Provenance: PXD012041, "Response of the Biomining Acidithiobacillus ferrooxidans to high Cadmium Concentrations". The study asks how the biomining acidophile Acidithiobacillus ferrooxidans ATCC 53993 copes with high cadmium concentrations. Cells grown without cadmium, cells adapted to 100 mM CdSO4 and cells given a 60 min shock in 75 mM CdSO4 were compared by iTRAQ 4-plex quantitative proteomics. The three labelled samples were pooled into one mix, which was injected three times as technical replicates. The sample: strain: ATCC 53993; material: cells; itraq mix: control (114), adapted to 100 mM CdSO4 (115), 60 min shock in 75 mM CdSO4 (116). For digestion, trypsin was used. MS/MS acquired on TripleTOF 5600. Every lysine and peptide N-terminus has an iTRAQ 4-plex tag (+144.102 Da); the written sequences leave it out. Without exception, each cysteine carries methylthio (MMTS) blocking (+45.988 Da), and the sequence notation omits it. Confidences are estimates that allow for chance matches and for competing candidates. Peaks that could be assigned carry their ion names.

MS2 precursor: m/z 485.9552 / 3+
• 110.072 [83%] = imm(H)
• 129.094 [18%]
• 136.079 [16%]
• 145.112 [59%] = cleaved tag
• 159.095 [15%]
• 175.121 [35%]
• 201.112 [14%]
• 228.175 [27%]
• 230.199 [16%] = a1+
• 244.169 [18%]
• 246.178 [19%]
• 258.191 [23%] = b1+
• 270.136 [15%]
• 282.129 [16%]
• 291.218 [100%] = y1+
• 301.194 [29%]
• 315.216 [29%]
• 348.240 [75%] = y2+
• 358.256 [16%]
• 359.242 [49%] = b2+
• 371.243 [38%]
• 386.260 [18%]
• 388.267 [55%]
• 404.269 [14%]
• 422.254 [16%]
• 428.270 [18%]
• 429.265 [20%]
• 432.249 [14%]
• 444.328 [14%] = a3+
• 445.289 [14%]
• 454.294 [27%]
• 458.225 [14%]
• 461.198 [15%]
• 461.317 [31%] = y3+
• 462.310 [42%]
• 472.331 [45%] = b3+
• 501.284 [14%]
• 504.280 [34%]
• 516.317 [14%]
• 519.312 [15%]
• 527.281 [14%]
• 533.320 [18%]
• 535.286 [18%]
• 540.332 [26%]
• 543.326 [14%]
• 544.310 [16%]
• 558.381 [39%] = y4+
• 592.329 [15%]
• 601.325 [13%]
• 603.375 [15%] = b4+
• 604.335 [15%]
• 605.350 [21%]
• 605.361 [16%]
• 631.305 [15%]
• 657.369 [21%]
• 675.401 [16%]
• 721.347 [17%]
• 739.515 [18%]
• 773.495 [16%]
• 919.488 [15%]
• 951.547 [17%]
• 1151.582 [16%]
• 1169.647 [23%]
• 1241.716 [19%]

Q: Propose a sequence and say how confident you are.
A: LTIMASHPLGK (prob. 99%)

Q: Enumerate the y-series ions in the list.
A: y1, y2, y3 and y4.